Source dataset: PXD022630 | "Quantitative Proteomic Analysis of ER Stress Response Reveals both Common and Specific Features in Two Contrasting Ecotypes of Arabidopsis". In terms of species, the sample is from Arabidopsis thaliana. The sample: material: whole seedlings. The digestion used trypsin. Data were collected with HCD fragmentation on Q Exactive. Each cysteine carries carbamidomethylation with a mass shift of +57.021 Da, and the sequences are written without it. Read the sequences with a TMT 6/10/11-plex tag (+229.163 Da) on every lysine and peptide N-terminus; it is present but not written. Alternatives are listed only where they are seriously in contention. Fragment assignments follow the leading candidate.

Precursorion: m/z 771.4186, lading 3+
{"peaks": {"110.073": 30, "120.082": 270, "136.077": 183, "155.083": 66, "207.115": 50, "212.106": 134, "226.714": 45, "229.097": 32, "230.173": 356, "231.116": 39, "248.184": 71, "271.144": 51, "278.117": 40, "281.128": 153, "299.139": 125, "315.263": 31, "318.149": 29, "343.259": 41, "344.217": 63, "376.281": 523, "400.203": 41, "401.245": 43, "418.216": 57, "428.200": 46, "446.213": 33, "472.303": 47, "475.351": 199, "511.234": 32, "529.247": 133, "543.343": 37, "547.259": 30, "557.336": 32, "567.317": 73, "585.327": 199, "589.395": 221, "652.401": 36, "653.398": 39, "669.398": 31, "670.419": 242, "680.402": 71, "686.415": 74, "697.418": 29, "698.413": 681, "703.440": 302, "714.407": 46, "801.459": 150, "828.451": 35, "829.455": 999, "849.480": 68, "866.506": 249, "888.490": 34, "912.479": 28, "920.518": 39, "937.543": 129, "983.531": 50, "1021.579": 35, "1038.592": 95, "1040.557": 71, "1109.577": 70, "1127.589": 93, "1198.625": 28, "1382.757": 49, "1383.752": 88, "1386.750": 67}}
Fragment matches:
y1: 376.281
y2: 475.351
y3: 589.395
y4: 703.440
y5: 866.506
y6: 937.543
y7: 1038.592
y11: 1386.750
b1: 344.217
b2: 401.245
b4: 585.327
b5: 698.413
b6: 829.455
b8: 983.531
b9: 1040.557
b10: 1127.589
y4-NH3: 686.415
y5-NH3: 849.480
y6-NH3: 920.518
b4-H2O: 567.317
b5-H2O: 680.402
b10-H2O: 1109.577
a4: 557.336
a5: 670.419
a6: 801.459
internal-GP: 155.083
internal-PGG: 212.106
internal-NN: 229.097
internal-YN: 278.117
internal-PGGS: 299.139
internal-PGGSF: 446.213
internal-PGGSFT: 547.259
Imm-F: 120.082
Imm-Y: 136.077
intact tag: 230.173
Peptide call: NGPSLMPGGSFTAYNNVK
Confidence: secure
Modifications: only the fixed ones; Elemental formula: C97[13C]8H164N24[15N]2O30S; Calculated mass: 2311.2036 Da; Error: +13.1 ppm; Precursor neutral mass: 2311.234 Da